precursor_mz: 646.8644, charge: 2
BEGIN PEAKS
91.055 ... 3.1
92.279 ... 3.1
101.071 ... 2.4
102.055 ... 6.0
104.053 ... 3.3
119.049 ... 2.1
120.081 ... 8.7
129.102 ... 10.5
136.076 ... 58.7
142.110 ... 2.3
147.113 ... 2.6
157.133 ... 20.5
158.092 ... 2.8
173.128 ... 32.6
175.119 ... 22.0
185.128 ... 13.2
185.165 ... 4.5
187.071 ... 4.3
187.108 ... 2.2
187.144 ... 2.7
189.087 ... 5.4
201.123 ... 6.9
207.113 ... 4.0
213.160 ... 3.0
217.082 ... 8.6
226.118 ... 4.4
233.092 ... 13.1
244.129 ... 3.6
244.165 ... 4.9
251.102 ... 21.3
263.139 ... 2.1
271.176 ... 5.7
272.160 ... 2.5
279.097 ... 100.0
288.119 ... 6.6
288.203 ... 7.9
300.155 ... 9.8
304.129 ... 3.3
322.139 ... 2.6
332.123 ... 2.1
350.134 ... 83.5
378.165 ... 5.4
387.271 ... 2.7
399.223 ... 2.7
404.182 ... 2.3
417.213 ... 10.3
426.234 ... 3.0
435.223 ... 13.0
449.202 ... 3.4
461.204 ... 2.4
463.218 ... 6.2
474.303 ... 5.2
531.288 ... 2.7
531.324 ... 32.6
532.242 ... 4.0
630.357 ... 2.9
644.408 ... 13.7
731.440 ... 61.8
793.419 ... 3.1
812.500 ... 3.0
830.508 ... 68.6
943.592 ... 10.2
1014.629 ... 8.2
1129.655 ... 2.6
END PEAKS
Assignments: 175.119 (y1 +R); 288.203 (y2 +I); 387.271 (y3 +V); 474.303 (y4 +S); 531.324 (y5 +G); 644.408 (y6 +L); 731.440 (y7 +S); 830.508 (y8 +V); 943.592 (y9 +I); 1014.629 (y10 +A); 1129.655 (y11 +D); 279.097 (b2 +YD); 350.134 (b3 +A); 463.218 (b4 +I); 158.092 (y1-NH3); 271.176 (y2-NH3); 812.500 (y8-H2O); 332.123 (b3-H2O); 251.102 (a2); 322.139 (a3); 435.223 (a4); 157.133 (int. AI-CO); 173.128 (int. SL-CO); 185.128 (int. AI); 185.165 (int. IV-CO); 187.071 (int. DA); 187.108 (int. VS); 201.123 (int. SL); 213.160 (int. IV); 226.118 (int. GSV-H2O); 244.129 (int. GSV); 300.155 (int. DAI); 399.223 (int. DAIV); 136.076 (Imm-Y)
First choice: YDAIVSLGSVIR - 0.99
Mods: none; Formula: C58H97N15O18; Theoretical neutral mass: 1291.7136 Da; Explained intensity: 82%; Bonds covered: 11 of 11; Organism: Aliivibrio salmonicida; Order not shown by the fragments: none

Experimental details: Source organism: Aliivibrio salmonicida LFI1238. The protein sample was treated with trypsin for digestion. Instrument: Q Exactive; fragmentation: HCD.